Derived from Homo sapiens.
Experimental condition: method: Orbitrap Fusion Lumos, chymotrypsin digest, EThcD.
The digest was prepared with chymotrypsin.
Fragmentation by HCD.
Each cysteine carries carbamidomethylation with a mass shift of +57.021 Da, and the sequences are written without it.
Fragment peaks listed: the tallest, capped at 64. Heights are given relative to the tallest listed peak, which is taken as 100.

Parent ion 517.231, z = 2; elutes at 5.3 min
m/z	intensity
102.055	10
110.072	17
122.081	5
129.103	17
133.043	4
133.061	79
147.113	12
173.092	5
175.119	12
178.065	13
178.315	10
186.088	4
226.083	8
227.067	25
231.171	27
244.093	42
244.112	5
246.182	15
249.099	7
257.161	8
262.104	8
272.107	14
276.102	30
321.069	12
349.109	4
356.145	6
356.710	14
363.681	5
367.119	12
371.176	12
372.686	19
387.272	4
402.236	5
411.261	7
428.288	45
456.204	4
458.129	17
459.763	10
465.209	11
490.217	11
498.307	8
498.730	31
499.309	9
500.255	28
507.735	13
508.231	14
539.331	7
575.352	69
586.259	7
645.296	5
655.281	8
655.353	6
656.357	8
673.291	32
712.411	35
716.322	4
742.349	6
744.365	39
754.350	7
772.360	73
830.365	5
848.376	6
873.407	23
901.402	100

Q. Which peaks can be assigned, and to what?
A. y1 at 133.061 | y2 at 262.104 | y7 at 848.376 | b2 at 186.088 | b5 at 586.259 | b6 at 673.291 | b7 at 772.360 | b8 at 901.402 | y2-H2O at 244.093 | y6-NH3 at 716.322 | y7-H2O at 830.365 | b6-H2O at 655.281 | b7-H2O at 754.350 | a6 at 645.296 | a7 at 744.365 | a8 at 873.407 | precursor-H2O++ at 508.231 | immonium E at 102.055

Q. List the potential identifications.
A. ANDRESVEN (firm, 99%)

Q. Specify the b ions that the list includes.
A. b2, b5, b6, b7 and b8.

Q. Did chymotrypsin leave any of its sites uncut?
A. No missed cleavages.